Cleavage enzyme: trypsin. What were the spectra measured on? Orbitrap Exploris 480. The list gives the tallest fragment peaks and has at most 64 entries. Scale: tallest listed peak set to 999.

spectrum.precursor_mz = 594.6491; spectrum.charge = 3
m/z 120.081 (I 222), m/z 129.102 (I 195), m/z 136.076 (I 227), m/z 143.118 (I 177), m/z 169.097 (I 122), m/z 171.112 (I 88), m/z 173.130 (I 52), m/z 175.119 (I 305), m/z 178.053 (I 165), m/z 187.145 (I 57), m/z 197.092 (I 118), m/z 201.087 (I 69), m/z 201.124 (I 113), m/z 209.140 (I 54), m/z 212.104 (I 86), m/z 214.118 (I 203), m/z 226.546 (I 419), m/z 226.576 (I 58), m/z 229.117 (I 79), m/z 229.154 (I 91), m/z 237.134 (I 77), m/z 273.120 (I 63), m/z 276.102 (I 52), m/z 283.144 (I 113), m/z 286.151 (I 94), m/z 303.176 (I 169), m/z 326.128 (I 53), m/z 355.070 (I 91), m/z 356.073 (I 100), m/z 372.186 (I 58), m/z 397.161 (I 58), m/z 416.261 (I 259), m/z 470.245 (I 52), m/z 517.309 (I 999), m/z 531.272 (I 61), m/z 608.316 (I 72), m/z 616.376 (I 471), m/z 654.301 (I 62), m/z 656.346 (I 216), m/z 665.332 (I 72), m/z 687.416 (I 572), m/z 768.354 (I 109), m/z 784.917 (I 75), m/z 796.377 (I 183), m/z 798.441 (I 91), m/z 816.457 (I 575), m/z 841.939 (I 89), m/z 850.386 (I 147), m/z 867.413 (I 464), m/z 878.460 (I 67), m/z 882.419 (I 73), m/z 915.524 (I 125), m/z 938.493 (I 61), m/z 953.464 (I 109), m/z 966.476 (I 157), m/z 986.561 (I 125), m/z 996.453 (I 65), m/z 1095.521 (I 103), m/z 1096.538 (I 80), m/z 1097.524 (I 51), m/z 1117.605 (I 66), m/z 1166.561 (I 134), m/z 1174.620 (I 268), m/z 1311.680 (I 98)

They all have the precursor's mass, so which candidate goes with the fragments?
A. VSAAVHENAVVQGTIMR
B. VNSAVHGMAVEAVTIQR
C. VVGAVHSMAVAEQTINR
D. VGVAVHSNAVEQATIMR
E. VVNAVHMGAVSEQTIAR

B: VNSAVHGMAVEAVTIQR.

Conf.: 0.99
Peak assignments:
* 143.12 = internal-AV-CO
* 171.11 = internal-AV
* 173.13 = internal-VT-CO
* 175.12 = y1
* 197.09 = b2-NH3
* 201.09 = internal-EA
* 201.12 = internal-VT
* 209.14 = internal-VH-CO
* 214.12 = b2
* 229.12 = internal-VE
* 237.13 = internal-VH
* 273.12 = internal-NSA
* 283.14 = b3-H2O
* 286.15 = y2-NH3
* 303.18 = y2
* 326.13 = internal-HGM
* 372.19 = b4
* 397.16 = internal-HGMA
* 416.26 = y3
* 517.31 = y4
* 608.32 = b6
* 616.38 = y5
* 656.35 = y12 2+
* 665.33 = b7
* 687.42 = y6
* 784.92 = y15 2+
* 796.38 = b8
* 798.44 = y7-H2O
* 816.46 = y7
* 841.94 = y16 2+
* 850.39 = b9-NH3
* 867.41 = b9
* 915.52 = y8
* 966.48 = b10
* 986.56 = y9
* 1095.52 = b11
* 1117.61 = y10
* 1166.56 = b12
* 1174.62 = y11
* 1311.68 = y12